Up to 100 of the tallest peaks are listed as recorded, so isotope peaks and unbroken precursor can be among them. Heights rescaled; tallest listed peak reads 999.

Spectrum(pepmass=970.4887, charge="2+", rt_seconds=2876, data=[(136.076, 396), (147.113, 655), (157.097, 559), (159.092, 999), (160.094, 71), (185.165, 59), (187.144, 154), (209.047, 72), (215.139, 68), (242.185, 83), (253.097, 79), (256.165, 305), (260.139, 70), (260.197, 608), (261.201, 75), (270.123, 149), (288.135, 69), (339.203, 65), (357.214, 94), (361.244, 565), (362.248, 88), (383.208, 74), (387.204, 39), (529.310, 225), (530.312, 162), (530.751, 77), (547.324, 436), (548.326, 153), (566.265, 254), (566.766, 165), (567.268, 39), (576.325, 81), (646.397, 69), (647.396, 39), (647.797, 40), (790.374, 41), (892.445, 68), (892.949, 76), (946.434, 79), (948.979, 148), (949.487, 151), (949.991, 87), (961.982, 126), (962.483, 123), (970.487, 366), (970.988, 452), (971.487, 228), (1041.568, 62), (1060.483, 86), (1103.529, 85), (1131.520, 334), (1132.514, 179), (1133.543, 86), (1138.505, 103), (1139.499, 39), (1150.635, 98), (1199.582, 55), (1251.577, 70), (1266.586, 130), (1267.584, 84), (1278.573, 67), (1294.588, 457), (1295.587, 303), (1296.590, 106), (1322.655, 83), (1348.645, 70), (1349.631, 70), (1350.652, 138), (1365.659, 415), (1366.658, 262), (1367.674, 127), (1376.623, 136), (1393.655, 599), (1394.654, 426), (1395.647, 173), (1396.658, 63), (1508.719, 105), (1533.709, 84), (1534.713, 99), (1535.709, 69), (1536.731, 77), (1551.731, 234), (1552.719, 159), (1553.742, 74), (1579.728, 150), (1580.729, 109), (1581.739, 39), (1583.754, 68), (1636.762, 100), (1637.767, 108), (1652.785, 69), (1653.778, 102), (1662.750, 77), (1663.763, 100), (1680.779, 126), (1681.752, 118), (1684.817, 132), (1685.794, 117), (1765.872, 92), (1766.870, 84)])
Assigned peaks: y1 at 147.113, y2 at 260.197, y3 at 361.244, y4 at 547.324, y5 at 646.397, y9 at 1150.635, y13 at 1583.754, y14 at 1684.817, y15^2 at 892.445, b1 at 157.097, b2 at 256.165, b3 at 357.214, b8 at 946.434, b9 at 1060.483, b9^2 at 530.751, b10 at 1131.520, b10^2 at 566.265, b11 at 1294.588, b11^2 at 647.797, b12 at 1393.655, b13 at 1579.728, b13^2 at 790.374, b14 at 1680.779, y2-H2O at 242.185, y4-H2O at 529.310, y15-H2O at 1765.872, b3-H2O at 339.203, b12-NH3 at 1376.623, b14-H2O at 1662.750, b14-NH3 at 1663.763, a10 at 1103.529, a11 at 1266.586, a12 at 1365.659, a13 at 1551.731, a14 at 1652.785, prec-NH3^2 at 961.982, prec^2 at 970.487, internal-TL-CO at 187.144, internal-TL at 215.139, internal-WT-CO at 260.139, internal-WT-H2O at 270.123, internal-WT at 288.135, internal-VWT at 387.204, imm(Y) at 136.076, imm(W) at 159.092, imm(W)+i at 160.094, y2+i at 261.201, y3+i at 362.248, y4-H2O+i at 530.312, y4+i at 548.326, b10^2+i at 566.766, b10^2+2i at 567.268, y5+i at 647.396, y15^2+i at 892.949, prec-NH3^2+i at 962.483, prec^2+i at 970.988, prec^2+2i at 971.487, b10+i at 1132.514, a11+i at 1267.584, b11+i at 1295.587, b11+2i at 1296.590, a12+i at 1366.658, b12+i at 1394.654, b12+2i at 1395.647, b12+3i at 1396.658, b13+i at 1580.729, b13+2i at 1581.739, a14+i at 1653.778, y15-H2O+i at 1766.870
Best candidate: (+43.01)-IVTC(+57.02)GTDRNAYVWTLK [99%]
Formula: C85H134N24O26S
Calculated monoisotopic mass: 1938.9622 Da
Error: +0.3 ppm
Intensity explained: 83%
Cleavages seen: 12 of 15
Neutral mass: 1938.963 Da
Order taken from the database: C4-D7

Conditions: Sample origin: Homo sapiens. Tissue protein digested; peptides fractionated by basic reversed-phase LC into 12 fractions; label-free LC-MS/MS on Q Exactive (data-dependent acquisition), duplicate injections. Sample details: material: lung tissue; clinical group: lung squamous cell carcinoma tumor; method: label-free LC-MS/MS, Q Exactive, basic reversed-phase fractionation; fraction: bRPLC fraction 06. Enzymatic digestion was performed using trypsin. Acquired with HCD fragmentation.